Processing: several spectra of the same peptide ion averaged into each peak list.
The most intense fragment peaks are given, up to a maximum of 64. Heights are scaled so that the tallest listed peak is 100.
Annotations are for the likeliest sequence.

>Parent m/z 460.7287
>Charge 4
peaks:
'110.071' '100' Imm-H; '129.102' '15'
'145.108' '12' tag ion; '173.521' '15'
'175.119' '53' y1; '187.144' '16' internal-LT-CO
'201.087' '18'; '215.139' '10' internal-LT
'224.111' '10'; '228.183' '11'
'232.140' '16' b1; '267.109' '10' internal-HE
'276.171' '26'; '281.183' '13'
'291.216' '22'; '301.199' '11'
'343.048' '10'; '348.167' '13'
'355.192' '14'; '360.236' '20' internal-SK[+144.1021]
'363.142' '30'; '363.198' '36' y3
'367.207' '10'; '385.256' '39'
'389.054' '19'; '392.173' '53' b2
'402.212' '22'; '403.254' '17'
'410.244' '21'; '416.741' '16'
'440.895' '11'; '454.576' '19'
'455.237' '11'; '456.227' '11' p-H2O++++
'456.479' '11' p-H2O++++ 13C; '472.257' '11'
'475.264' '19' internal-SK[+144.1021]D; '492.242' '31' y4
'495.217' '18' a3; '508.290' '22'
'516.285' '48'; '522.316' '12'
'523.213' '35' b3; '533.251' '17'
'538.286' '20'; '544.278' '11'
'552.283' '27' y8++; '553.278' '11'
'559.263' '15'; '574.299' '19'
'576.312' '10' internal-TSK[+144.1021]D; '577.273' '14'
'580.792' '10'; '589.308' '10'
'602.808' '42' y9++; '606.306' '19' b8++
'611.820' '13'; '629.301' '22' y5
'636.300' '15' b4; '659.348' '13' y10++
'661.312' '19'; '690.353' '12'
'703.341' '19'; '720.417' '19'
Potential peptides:
* [+144.1021]-SC[+57.0215]MLTSK[+144.1021]DHETSR - very high
Molecular formula: C68[13C]6H126N22[15N]2O26S2 | Calculated mass: 1838.8859 Da | Bond coverage: 9 of 12

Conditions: Organism(s): Plasmodium falciparum. Fragmentation by HCD.